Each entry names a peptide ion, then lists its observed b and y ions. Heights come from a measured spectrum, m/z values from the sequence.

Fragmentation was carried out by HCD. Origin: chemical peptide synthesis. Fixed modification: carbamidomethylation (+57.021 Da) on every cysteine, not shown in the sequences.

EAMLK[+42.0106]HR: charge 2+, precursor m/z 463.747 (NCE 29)
175.119 / 27 [y1]
201.087 / 36 [b2]
298.187 / 25 [y4²⁺]
312.178 / 60 [y2]
332.127 / 14 [b3]
363.708 / 50 [y5²⁺]
399.226 / 25 [y6²⁺]
445.212 / 1 [b4]
482.283 / 100 [y3]
595.367 / 83 [y4]
726.408 / 57 [y5]
752.376 / 3 [b6]
797.445 / 7 [y6]

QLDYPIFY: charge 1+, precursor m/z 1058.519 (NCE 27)
242.150 / 12 [b2]
329.150 / 45 [y2]
357.177 / 34 [b3]
520.240 / 28 [b4]
539.286 / 100 [y4]
617.293 / 16 [b5]
702.350 / 19 [y5]
730.377 / 16 [b6]
877.445 / 10 [b7]

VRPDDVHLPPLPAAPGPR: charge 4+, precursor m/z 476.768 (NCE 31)
175.119 / 4 [y1]
213.627 / 36 [y4²⁺]
249.145 / 4 [y5²⁺]
256.177 / 1 [b2]
272.172 / 3 [y2]
329.193 / 18 [y3]
333.190 / 21 [y7²⁺]
410.209 / 24 [b7²⁺]
426.246 / 100 [y4]
466.751 / 40 [b8²⁺]
468.257 / 3 [b4]
497.283 / 25 [y5]
515.277 / 63 [b9²⁺]
550.298 / 2 [y16³⁺]
563.804 / 7 [b10²⁺]
568.320 / 25 [y6]
583.283 / 11 [b5]
620.346 / 67 [b11²⁺]
665.373 / 33 [y7]
668.872 / 3 [b12²⁺]
682.352 / 6 [b6]
704.391 / 18 [b13²⁺]
739.909 / 1 [b14²⁺]
819.411 / 10 [b7]
932.495 / 53 [b8]
1239.684 / 2 [b11]

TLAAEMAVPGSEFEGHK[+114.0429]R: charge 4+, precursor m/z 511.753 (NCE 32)
175.119 / 9 [y1]
215.139 / 7 [b2]
277.662 / 3 [y3²⁺]
286.176 / 3 [b3]
306.172 / 2 [y4²⁺]
357.213 / 3 [b4]
417.257 / 5 [y2]
419.871 / 38 [y10³⁺]
444.228 / 5 [y6²⁺]
486.256 / 5 [b5]
508.749 / 1 [y7²⁺]
552.265 / 14 [y8²⁺]
554.316 / 5 [y3]
580.776 / 21 [y9²⁺]
611.337 / 18 [y4]
617.296 / 8 [b6]
629.302 / 100 [y10²⁺]
678.836 / 3 [y11²⁺]
688.333 / 9 [b7]
740.380 / 11 [y5]
887.448 / 14 [y6]
1016.491 / 4 [y7]
1103.523 / 3 [y8]
1160.544 / 6 [y9]

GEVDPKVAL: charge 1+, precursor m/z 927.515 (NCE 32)
187.071 / 11 [b2]
286.140 / 5 [b3]
302.207 / 3 [y3]
401.167 / 8 [b4]
430.302 / 9 [y4]
498.219 / 11 [b5]
527.355 / 100 [y5]
626.314 / 15 [b6]
642.382 / 4 [y6]
725.383 / 65 [b7]
741.451 / 2 [y7]
796.420 / 26 [b8]

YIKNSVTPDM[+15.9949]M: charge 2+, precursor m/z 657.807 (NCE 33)
150.058 / 7 [y1]
277.155 / 14 [b2]
297.094 / 47 [y2]
403.724 / 2 [b7²⁺]
405.250 / 2 [b3]
412.121 / 18 [y3]
509.173 / 100 [y4]
509.764 / 3 [b9²⁺]
519.293 / 9 [b4]
606.325 / 4 [b5]
610.221 / 29 [y5]
705.393 / 9 [b6]
806.441 / 20 [b7]
1018.520 / 7 [b9]
1038.459 / 16 [y9]

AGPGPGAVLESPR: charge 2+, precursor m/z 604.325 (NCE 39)
129.066 / 6 [b2]
175.119 / 19 [y1]
226.119 / 77 [b3]
272.172 / 30 [y2]
283.140 / 40 [b4]
359.204 / 76 [y3]
380.193 / 23 [b5]
437.214 / 5 [b6]
463.259 / 55 [y9²⁺]
488.246 / 45 [y4]
491.769 / 6 [y10²⁺]
540.296 / 16 [y11²⁺]
568.807 / 3 [y12²⁺]
601.330 / 100 [y5]
700.399 / 73 [y6]
771.436 / 39 [y7]
828.457 / 77 [y8]
925.510 / 87 [y9]
982.532 / 91 [y10]
1079.584 / 3 [y11]

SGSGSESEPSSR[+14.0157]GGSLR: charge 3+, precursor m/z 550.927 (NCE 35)
145.061 / 27 [b2]
175.119 / 10 [y1]
232.093 / 10 [b3]
289.114 / 2 [b4]
373.717 / 2 [y7²⁺]
376.146 / 1 [b5]
417.233 / 3 [y8²⁺]
432.257 / 1 [y4]
465.759 / 94 [y9²⁺]
489.278 / 7 [y5]
530.281 / 18 [y10²⁺]
573.797 / 100 [y11²⁺]
638.318 / 56 [y12²⁺]
681.834 / 51 [y13²⁺]
710.345 / 70 [y14²⁺]
753.861 / 25 [y15²⁺]
782.372 / 6 [y16²⁺]

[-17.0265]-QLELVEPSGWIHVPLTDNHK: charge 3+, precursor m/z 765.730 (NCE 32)
147.113 / 8 [y1]
225.123 / 29 [b2]
284.172 / 7 [y2]
354.166 / 100 [b3]
398.215 / 15 [y3]
412.717 / 2 [y7²⁺]
467.250 / 71 [b4]
513.242 / 4 [y4]
530.780 / 4 [y9²⁺]
566.318 / 16 [b5]
587.322 / 3 [y10²⁺]
614.289 / 6 [y5]
680.362 / 7 [y11²⁺]
708.873 / 5 [y12²⁺]
727.373 / 2 [y6]
752.389 / 6 [y13²⁺]
792.414 / 20 [b7]
800.915 / 70 [y14²⁺]
824.426 / 83 [y7]
865.436 / 22 [y15²⁺]
879.446 / 2 [b8]
914.971 / 13 [y16²⁺]
923.495 / 17 [y8]
971.513 / 2 [y17²⁺]
1006.510 / 4 [b18²⁺]
1060.553 / 25 [y9]
1173.637 / 7 [y10]

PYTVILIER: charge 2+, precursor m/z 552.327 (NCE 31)
175.119 / 10 [y1]
261.123 / 31 [b2]
304.162 / 3 [y2]
362.171 / 19 [b3]
417.246 / 8 [y3]
461.239 / 8 [b4]
503.800 / 1 [y8²⁺]
530.330 / 25 [y4]
574.324 / 3 [b5]
643.414 / 42 [y5]
687.408 / 2 [b6]
742.482 / 31 [y6]
843.530 / 100 [y7]
1006.593 / 36 [y8]

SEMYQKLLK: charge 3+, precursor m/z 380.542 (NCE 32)
147.113 / 100 [y1]
217.082 / 86 [b2]
251.192 / 2 [y4²⁺]
260.197 / 67 [y2]
348.122 / 18 [b3]
373.281 / 51 [y3]
396.753 / 32 [y6²⁺]
462.273 / 13 [y7²⁺]
501.376 / 47 [y4]
511.186 / 1 [b4]
629.434 / 42 [y5]
792.498 / 58 [y6]
880.423 / 1 [b7]
923.538 / 2 [y7]

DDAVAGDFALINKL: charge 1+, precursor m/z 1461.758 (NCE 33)
231.061 / 10 [b2]
260.197 / 21 [y2]
302.098 / 60 [b3]
374.240 / 39 [y3]
401.167 / 55 [b4]
472.204 / 39 [b5]
487.324 / 27 [y4]
529.225 / 12 [b6]
600.408 / 34 [y5]
644.252 / 35 [b7]
671.445 / 21 [y6]
791.321 / 55 [b8]
818.513 / 27 [y7]
862.358 / 100 [b9]
933.540 / 4 [y8]
975.442 / 38 [b10]
990.562 / 12 [y9]
1061.599 / 12 [y10]
1088.526 / 8 [b11]
1160.667 / 3 [y11]
1231.704 / 8 [y12]
1346.731 / 3 [y13]

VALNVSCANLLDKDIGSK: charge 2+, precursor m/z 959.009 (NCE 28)
147.113 / 6 [y1]
171.113 / 18 [b2]
234.145 / 8 [y2]
284.197 / 9 [b3]
291.166 / 38 [y3]
398.240 / 45 [b4]
404.250 / 40 [y4]
497.308 / 26 [b5]
519.277 / 15 [y5]
584.340 / 4 [b6]
647.372 / 36 [y6]
667.343 / 2 [y12²⁺]
710.859 / 14 [y13²⁺]
744.371 / 5 [b7]
757.388 / 6 [b14²⁺]
760.393 / 14 [y14²⁺]
762.399 / 23 [y7]
815.408 / 5 [b8]
817.414 / 52 [y15²⁺]
873.956 / 57 [y16²⁺]
875.483 / 23 [y8]
909.475 / 21 [y17²⁺]
929.451 / 5 [b9]
988.567 / 13 [y9]
1042.535 / 9 [b10]
1102.610 / 27 [y10]
1155.619 / 4 [b11]
1173.647 / 23 [y11]
1270.646 / 5 [b12]
1333.678 / 31 [y12]
1420.710 / 100 [y13]
1513.768 / 28 [b14]
1519.778 / 17 [y14]
1626.852 / 16 [b15]
1633.821 / 11 [y15]